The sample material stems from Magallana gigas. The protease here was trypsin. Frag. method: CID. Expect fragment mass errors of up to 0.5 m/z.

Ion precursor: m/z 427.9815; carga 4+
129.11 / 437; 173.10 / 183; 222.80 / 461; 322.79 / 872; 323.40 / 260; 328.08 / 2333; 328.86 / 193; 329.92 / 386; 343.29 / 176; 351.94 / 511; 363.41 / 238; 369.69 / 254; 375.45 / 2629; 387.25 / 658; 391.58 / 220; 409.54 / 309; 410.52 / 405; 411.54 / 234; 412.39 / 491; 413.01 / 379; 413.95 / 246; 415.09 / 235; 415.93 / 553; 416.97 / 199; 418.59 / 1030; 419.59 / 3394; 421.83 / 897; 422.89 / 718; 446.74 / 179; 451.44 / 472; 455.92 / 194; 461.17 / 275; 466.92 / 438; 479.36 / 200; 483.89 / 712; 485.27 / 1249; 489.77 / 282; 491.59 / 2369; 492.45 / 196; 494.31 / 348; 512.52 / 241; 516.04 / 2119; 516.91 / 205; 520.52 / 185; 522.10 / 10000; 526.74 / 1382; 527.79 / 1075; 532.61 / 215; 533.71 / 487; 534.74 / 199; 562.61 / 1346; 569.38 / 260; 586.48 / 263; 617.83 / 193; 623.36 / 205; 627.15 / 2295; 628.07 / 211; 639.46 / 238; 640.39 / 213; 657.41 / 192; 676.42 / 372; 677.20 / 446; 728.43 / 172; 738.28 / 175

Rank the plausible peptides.
KQTVEAAHAEAERIR (99%)

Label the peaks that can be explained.
y5++ = 322.79 | y8+++ = 328.08 | y10+++ = 375.45 | y11+++ = 418.59 | y13+++ = 485.27 | y8++ = 491.59 | y9++ = 526.74 | y10++ = 562.61 | y11++ = 627.15 | y12++ = 676.42 | b7 = 728.43